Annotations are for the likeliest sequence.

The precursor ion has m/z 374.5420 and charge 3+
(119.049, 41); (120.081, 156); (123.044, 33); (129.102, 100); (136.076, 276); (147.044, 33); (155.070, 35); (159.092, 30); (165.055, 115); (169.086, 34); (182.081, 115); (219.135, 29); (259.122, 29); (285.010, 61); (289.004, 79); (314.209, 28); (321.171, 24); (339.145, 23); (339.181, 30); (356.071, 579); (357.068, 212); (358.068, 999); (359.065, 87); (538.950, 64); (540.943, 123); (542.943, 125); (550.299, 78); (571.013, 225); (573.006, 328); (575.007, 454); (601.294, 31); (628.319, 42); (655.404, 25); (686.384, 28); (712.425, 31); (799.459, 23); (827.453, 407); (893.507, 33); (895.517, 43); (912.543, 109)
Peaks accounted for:
182.081 y1 +Y
655.404 b5
712.425 b6 +G
827.453 b7 +D
799.459 a7
136.076 imm. Y
159.092 imm. W
Rank 1: AKRLWGDIY (prob. 99%)
Mods: none | Formula: C53H80N14O13 | Intensity explained: 17% | Backbone bonds with an ion: 4 of 8 | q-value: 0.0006 | From protein: 116 kDa U5 small nuclear ribonucleoprotein component (EFTUD2, Q15029) | Location: 340-348 | Protein's organism: Homo sapiens | Measured neutral mass: 1120.604 Da | Stretches of unproven order: A1-W5

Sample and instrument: This one is from Homo sapiens. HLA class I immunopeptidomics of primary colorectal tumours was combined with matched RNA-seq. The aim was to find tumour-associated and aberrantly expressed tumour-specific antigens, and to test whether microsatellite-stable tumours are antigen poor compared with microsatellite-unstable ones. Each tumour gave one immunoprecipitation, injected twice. Recorded for this sample: material: primary tumor tissue (colon); clinical group: colorectal adenocarcinoma; extract: HLA class I peptides (W6/32 immunoprecipitation). Protease treatment was omitted before the peptides were measured. The mass spectrometer was Orbitrap Ascend.